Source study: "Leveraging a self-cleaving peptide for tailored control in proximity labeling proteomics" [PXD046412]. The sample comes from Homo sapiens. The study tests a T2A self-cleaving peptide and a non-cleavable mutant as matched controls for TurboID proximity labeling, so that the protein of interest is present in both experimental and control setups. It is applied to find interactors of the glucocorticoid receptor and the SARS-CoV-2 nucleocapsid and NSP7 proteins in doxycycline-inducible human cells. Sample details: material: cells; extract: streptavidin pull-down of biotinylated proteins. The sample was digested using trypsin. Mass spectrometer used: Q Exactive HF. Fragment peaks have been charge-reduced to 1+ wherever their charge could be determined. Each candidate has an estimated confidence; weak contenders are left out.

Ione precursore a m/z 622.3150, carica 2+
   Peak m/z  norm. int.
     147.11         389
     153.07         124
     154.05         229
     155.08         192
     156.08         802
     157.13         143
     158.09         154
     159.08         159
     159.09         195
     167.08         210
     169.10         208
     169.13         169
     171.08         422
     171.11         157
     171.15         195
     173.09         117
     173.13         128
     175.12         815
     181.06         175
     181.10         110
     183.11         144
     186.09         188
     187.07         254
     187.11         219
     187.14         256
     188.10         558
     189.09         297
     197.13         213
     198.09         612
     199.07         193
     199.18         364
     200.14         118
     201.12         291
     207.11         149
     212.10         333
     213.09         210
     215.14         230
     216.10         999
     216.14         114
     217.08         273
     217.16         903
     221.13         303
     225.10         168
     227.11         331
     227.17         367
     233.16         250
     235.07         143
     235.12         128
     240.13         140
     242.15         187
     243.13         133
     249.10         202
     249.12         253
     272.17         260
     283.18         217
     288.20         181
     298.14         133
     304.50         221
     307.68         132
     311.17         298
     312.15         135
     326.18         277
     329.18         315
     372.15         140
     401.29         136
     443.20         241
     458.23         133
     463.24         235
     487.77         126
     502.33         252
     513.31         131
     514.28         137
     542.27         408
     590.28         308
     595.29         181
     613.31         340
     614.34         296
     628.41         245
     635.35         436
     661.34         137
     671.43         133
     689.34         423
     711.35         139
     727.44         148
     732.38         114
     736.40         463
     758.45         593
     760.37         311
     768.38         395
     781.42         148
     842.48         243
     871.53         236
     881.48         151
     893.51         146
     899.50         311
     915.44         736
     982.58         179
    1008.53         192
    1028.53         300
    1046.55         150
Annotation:
m/z 156.08: y1
m/z 188.10: a2
m/z 198.09: b2-H2O
m/z 199.07: b2-NH3
m/z 216.10: b2
m/z 227.11: y2
m/z 311.17: b3-H2O
m/z 312.15: b3-NH3
m/z 326.18: y3
m/z 329.18: b3
m/z 443.20: internal-GTFH
m/z 458.23: y8++
m/z 463.24: y4
m/z 613.31: prec-H2O++
m/z 711.35: y6
m/z 768.38: y7
m/z 915.44: y8
m/z 1028.53: y9
Candidate sequences:
#1 NTLFGTFHVAH (very high)
Mods: none
From protein: Stromal interaction molecule 1 (STIM1, Q13586)
Organism: Homo sapiens